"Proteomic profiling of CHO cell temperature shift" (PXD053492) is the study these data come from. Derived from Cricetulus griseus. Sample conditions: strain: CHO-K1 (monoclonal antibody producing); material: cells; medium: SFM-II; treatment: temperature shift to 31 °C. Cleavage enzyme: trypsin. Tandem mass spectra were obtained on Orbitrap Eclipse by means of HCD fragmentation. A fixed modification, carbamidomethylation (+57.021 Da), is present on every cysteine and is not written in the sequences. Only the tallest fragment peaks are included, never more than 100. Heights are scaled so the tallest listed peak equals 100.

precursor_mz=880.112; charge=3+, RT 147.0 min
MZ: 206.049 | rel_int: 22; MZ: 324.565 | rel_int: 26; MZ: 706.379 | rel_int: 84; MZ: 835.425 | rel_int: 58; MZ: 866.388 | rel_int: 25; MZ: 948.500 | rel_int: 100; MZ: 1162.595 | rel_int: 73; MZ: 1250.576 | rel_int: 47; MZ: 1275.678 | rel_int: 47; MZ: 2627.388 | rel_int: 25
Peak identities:
- 706.379: y_6
- 835.425: y_7
- 948.500: y_8
- 1162.595: y_10
- 1275.678: y_11
- 1250.576: b_10
Assignment: EVM[+15.9949]FLNELEEILDVIEPSEFVK
P(correct): 90%
Molecular formula: C120H188N24O40S
Calculated monoisotopic mass: 2637.3135 Da
Explained intensity: 81%
Bonds covered: 6 of 21
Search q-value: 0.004
Order not fixed by the main ion series: E1-E10, D13-V14, P17-K22